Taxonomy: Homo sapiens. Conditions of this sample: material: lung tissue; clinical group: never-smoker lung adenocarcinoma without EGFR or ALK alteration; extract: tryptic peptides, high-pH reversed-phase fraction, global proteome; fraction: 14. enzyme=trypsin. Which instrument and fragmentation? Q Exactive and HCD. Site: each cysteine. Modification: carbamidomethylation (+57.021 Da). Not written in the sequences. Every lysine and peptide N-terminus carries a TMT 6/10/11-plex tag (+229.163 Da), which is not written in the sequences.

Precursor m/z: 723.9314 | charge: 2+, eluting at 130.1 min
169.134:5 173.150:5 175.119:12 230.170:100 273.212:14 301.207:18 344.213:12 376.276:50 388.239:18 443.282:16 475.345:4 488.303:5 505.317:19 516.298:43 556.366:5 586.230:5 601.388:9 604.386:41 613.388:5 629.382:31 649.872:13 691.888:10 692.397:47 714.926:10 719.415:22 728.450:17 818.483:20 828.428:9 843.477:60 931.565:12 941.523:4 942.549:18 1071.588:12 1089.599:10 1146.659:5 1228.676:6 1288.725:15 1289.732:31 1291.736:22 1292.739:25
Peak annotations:
y1 +K 376.276
y2 +E 505.317
y3 +V 604.386
y4 +D 719.415
y5 +V 818.483
y6 +L 931.565
y8 +SQ 1146.659
b1 +A 301.207
b2 +S 388.239
b3 +Q 516.298
b4 +L 629.382
b5 +V 728.450
b6 +D 843.477
b7 +V 942.549
b8 +E 1071.588
a1 273.212
a3 488.303
a4 601.388
parent-H2O 2+ 714.926
cleaved tag 230.170
Peptide call: ASQLVDVEK
P(correct): 99%
Modified residues: only the fixed ones
Elemental formula: C58[13C]8H113N13[15N]2O20
Calculated mass: 1445.8495 Da
Bonds covered: 8 of 8
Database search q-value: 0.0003
Protein match: DNA excision repair protein ERCC-6 (ERCC6, Q03468)
Protein positions: 123-131
Organism: Homo sapiens
Observed mass: 1445.848 Da
Order taken from the database: none